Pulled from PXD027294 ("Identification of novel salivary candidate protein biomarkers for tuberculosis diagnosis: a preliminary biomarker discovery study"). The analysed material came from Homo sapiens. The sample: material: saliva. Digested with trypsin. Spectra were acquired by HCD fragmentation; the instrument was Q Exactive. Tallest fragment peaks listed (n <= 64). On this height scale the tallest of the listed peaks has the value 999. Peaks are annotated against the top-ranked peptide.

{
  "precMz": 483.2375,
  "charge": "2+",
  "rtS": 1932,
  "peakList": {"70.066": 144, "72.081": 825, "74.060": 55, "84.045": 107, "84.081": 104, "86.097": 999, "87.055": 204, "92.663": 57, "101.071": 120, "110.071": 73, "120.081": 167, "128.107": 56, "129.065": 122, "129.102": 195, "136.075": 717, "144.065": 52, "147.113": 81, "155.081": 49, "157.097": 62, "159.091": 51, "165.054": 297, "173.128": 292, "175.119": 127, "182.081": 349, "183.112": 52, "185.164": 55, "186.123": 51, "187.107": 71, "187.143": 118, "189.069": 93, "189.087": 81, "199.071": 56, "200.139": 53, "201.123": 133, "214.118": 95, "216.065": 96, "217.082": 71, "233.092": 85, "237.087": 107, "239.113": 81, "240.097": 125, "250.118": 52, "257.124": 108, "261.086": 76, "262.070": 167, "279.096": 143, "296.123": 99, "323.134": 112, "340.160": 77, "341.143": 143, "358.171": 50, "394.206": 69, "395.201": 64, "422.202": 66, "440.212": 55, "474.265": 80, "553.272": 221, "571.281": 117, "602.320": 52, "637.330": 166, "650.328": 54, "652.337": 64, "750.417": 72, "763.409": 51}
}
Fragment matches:
182.081: y1 +Y
296.123: y2 +N
257.124: b2 +QQ
358.171: b3 +T
571.281: b6 +VGG
279.096: y2-NH3
239.113: b2-H2O
240.097: b2-NH3
340.160: b3-H2O
341.143: b3-NH3
440.212: b4-NH3
553.272: b6-H2O
652.337: b7-H2O
101.071: a1
214.118: VGG internal
72.081: imm V
74.060: imm T
84.045: imm Q-NH3
87.055: imm N
136.075: imm Y
Ranking:
  QQTVGGVNY - firm, 99%
Molecular formula: C41H64N12O15 | Calculated monoisotopic mass: 964.4614 Da | Cleavages seen: 5 of 8 | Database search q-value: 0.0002 | Species: Homo sapiens | Observed mass: 964.460 Da | Stretches of unproven order: V4-G6